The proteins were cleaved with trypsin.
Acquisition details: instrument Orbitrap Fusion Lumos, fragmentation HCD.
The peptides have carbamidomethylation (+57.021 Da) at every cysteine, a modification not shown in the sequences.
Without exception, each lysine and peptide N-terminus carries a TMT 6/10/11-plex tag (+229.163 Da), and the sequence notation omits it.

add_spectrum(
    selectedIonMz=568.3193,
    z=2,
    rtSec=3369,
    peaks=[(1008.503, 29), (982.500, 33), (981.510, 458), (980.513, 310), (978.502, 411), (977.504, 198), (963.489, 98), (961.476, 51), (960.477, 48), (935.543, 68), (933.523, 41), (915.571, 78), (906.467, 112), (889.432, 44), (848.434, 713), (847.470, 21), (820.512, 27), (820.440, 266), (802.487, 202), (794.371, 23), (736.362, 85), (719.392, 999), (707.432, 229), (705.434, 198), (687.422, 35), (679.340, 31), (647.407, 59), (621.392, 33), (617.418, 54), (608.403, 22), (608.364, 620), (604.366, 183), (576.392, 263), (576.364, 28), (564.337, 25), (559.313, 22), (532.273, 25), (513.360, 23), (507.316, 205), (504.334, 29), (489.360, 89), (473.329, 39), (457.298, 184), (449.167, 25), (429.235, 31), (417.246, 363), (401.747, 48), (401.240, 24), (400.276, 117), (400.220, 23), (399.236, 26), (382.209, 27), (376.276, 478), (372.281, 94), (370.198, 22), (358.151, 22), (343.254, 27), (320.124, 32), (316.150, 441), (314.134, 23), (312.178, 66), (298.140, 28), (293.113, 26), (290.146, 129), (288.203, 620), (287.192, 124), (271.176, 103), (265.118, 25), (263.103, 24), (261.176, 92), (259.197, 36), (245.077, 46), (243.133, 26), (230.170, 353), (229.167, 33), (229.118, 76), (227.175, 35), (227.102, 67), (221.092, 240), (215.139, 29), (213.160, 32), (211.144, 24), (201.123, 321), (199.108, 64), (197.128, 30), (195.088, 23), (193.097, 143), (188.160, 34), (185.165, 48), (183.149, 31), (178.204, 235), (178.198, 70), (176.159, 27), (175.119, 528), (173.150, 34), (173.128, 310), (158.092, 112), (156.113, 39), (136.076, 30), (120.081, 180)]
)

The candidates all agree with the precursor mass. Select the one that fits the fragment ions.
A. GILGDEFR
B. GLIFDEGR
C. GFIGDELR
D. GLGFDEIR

Candidate D.

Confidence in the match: almost certain, 99%
Peak assignments: Imm-F at 120.081, y1-NH3 at 158.092, y1 at 175.119, cleaved tag at 230.170, a1 at 259.197, y2-NH3 at 271.176, b1 at 287.192, y2 at 288.203, internal-GFD at 320.124, a2 at 372.281, y3-H2O at 399.236, y3-NH3 at 400.220, b2 at 400.276, y3 at 417.246, internal-GFDE at 449.167, b3 at 457.298, y4 at 532.273, precursor-H2O++ at 559.313, b4 at 604.366, y5 at 679.340, b5 at 719.392, y6 at 736.362, a6 at 820.440, b6 at 848.434